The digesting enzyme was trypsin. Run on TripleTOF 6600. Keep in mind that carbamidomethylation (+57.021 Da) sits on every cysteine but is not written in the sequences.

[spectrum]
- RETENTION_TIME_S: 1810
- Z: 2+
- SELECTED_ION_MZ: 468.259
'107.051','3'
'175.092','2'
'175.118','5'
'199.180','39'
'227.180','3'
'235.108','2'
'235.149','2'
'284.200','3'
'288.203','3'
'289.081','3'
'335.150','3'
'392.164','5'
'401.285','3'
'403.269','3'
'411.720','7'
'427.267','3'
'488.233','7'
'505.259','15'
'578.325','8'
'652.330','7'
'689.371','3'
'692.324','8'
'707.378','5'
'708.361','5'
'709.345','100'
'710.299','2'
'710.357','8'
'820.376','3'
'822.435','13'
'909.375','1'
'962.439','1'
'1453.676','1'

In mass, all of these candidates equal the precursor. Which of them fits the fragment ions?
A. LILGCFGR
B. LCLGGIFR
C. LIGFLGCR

LIGFLGCR (C). b and y ions matched to peaks: 4 for A, 3 for B and 9 for C.

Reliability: confident
Fragment annotation:
709.35 → y6
199.18 → a2
505.26 → y4
822.44 → y7
692.32 → y6-NH3
411.72 → y7++
488.23 → y4-NH3
652.33 → y5
175.12 → y1
392.16 → y3
284.20 → b3
335.15 → y2